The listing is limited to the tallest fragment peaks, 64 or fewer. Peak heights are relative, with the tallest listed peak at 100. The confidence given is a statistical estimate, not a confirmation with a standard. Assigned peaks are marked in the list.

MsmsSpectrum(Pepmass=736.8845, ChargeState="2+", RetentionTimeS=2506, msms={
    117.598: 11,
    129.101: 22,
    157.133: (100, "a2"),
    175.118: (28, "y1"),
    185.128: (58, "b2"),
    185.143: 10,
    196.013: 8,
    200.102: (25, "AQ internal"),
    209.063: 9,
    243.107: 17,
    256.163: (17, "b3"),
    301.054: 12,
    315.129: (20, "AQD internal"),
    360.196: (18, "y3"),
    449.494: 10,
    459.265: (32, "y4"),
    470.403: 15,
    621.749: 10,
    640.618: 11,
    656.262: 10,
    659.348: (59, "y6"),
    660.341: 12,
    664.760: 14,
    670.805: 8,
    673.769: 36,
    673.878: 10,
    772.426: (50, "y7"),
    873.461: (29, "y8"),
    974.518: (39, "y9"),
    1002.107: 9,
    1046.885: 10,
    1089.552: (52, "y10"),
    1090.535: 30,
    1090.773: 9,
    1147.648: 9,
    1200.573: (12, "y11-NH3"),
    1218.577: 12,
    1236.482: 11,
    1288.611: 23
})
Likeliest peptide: AIAQDTTIAEVGQR
ID confidence: very strong
PTMs: none | Formula: C61H105N19O23 | Monoisotopic mass: 1471.7631 Da | Precursor mass error: -5.9 ppm | Bond coverage: 10 of 13 | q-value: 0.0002 | Protein: CBS domain-containing protein (NITMOv2_1028, A0A0K2G9D0) | Location: 320-333 | Protein's organism: Nitrospira moscoviensis | Neutral mass: 1471.754 Da

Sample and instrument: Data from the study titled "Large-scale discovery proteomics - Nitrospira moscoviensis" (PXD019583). The sample material stems from Nitrospira moscoviensis. Digestion of the proteins employed trypsin. Instrument for these spectra: Q Exactive.